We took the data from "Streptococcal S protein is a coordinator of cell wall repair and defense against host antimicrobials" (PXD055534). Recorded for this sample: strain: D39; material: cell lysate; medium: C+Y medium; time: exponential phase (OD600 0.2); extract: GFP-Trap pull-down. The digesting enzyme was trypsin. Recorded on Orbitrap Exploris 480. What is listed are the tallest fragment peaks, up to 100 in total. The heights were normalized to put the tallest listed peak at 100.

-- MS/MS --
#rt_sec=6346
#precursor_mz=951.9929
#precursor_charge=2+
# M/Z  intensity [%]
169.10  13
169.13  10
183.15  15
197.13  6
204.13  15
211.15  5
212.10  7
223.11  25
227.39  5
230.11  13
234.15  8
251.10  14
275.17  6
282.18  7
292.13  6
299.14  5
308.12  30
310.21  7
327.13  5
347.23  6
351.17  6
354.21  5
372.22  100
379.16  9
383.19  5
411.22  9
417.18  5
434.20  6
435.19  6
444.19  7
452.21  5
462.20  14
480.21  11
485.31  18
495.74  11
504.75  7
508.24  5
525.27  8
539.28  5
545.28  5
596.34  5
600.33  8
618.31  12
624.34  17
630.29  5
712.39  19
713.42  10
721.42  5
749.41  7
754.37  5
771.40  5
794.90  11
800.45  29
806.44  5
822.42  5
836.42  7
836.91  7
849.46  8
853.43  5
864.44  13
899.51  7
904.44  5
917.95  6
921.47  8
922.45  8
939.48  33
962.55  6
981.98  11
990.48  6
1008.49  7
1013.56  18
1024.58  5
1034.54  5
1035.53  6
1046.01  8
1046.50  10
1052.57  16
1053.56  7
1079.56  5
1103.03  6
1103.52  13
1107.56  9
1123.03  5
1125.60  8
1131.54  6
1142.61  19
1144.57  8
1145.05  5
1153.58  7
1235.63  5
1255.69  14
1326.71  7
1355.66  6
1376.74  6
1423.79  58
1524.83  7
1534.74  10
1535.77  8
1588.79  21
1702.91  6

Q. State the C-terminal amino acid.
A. Lysine, symbol K.

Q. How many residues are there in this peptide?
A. It contains 19 residues.

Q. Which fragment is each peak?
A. 372.22: y4, 1423.79: y14, 308.12: b3, 800.45: y8, 223.11: a2, 1142.61: y11, 712.39: y14 2+, 485.31: y5, 1013.56: y10, 624.34: int PALENV, 183.15: int IP-CO, 204.13: y2, 462.20: b5-H2O, 251.10: b2, 1255.69: y12, 230.11: int GAT, 169.10: int PA, 480.21: b5, 713.42: y7, 411.22: int PALE, 379.16: b4, 525.27: int PALEN, 600.33: y6, 899.51: y9, 1326.71: y13, 1524.83: y15, 282.18: int PAL, 212.10: int GAT-H2O, 275.17: y3, 351.17: a4, 292.13: int YGA, 452.21: a5, 211.15: int IP, 630.29: b7-H2O, 354.21: y4-H2O

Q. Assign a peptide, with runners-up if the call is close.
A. SYGATPALENVSLDIPAGK
Est. probability: 99%

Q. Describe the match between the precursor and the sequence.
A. The mass error is -1.2 ppm, as the calculated m/z is 951.9940.

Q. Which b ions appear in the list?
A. b2, b3, b4 and b5.

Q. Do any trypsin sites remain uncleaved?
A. Missed cleavages: none.